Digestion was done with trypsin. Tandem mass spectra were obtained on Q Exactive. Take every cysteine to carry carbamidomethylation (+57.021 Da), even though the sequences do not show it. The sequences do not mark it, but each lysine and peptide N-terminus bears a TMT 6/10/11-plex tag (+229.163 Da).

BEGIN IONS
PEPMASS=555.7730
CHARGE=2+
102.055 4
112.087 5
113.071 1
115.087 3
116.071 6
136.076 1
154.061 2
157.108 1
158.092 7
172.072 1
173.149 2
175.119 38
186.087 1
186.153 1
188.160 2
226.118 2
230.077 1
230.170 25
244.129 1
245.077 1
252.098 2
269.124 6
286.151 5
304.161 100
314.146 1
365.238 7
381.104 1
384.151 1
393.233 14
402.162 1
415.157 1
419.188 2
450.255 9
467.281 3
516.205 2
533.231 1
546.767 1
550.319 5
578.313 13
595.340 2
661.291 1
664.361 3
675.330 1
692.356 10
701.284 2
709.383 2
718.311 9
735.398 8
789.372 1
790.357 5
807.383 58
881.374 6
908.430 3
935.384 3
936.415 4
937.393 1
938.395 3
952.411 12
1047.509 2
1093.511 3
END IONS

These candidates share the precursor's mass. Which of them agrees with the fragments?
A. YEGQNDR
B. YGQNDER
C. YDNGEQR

YGQNDER, listed as B. Compare the matched b and y ions: 4 for A, 11 for B and 4 for C.

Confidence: almost certain, 99%
Peak identities:
102.055  immonium E
112.087  immonium R-NH3
136.076  immonium Y
157.108  y1-H2O
158.092  y1-NH3
175.119  y1
186.087  internal GQ
230.077  internal ND
230.170  whole tag
245.077  internal DE
286.151  y2-H2O
304.161  y2
365.238  a1
393.233  b1
402.162  y3-NH3
415.157  internal GQND
419.188  y3
450.255  b2
516.205  y4-NH3
533.231  y4
546.767  precursor-H2O²⁺
550.319  a3
578.313  b3
661.291  y5
664.361  a4
675.330  b4-NH3
692.356  b4
701.284  y6-NH3
718.311  y6
789.372  b5-H2O
790.357  b5-NH3
807.383  b5